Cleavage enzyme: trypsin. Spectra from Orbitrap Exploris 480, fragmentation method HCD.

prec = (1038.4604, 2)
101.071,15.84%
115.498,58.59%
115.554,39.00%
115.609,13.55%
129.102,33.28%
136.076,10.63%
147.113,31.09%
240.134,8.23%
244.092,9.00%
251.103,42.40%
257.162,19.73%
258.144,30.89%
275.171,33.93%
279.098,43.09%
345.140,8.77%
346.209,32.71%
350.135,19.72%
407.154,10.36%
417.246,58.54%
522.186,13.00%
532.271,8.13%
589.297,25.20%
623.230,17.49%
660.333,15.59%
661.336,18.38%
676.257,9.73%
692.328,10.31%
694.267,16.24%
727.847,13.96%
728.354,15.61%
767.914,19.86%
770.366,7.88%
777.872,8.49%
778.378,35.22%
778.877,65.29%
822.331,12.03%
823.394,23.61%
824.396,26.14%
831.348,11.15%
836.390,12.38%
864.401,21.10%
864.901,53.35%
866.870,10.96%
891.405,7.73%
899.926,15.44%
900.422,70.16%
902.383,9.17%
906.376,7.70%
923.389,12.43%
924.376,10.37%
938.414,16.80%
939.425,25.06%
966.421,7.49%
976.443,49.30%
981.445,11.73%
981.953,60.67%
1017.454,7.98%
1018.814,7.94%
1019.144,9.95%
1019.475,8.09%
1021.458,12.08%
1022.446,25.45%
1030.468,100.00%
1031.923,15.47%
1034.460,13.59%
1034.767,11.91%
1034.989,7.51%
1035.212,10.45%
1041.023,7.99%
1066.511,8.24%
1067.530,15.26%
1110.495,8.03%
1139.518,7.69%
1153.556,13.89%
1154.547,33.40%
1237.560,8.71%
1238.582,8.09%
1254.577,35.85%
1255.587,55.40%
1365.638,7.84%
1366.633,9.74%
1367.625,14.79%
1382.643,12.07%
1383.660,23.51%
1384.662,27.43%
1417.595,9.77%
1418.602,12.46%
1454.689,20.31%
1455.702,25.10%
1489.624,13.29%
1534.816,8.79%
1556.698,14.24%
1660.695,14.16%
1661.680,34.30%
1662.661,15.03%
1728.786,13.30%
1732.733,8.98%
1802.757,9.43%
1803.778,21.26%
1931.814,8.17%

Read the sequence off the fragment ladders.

The precursor appears at m/z 1038.4604 with charge 2+; its neutral mass is 2074.906 Da.

Stepping through the y ions from the C-terminus, beginning from water plus a proton (19.018):
y1 147.113: +128.095 = K
y2 275.171: +128.058 = Q
y3 346.209: +71.038 = A
y4 417.246: +71.037 = A
y5 532.271: +115.025 = D
y6 589.297: +57.026 = G
y7 660.333: +71.036 = A
y8 823.394: +163.061 = Y
y9 938.414: +115.020 = D
y10 1066.511: +128.097 = K
y11 1153.556: +87.045 = S
y13 1382.643: +229.087 = a gap that may be D + N, or Q + T (this step gives no order)
Remaining mass between the last y ion and MH+: 693.27 = a gap, not read here

b series, read from the N-terminus, beginning at a proton (1.007):
b2 279.098: +278.091 = a gap that may be D + Y, or F + M, or M + M(+15.99) (this step gives no order)
b3 350.135: +71.037 = A
b4 407.154: +57.019 = G
b5 522.186: +115.032 = D
b6 623.230: +101.044 = T
b7 694.267: +71.037 = A
b8 822.331: +128.064 = Q
b9 923.389: +101.058 = T

Result: [278.091]AGDTAQTSKDYAGDAAQK, incomplete where a mass is shown.

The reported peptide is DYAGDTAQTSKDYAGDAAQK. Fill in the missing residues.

278.091 Da is DY, whose residues add up to 278.090.
The whole peptide comes to 2074.908 Da, against 2074.906 measured.

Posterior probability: 99%
Fragment assignments: 101.071 immonium Q, 129.102 y1-H2O, 136.076 immonium Y, 147.113 y1, 244.092 int AGD, 251.103 a2, 257.162 y2-H2O, 258.144 y2-NH3, 275.171 y2, 279.098 b2, 345.140 int AGDT, 346.209 y3, 350.135 b3, 407.154 b4, 417.246 y4, 522.186 b5, 532.271 y5, 589.297 y6, 623.230 b6, 660.333 y7, 676.257 b7-H2O, 694.267 b7, 777.872 y15^2, 822.331 b8, 823.394 y8, 923.389 b9, 938.414 y9, 1066.511 y10, 1153.556 y11, 1237.560 y12-NH3, 1254.577 y12, 1255.587 y12+i, 1365.638 y13-NH3, 1366.633 y13-NH3+i, 1367.625 y13-NH3+2i, 1382.643 y13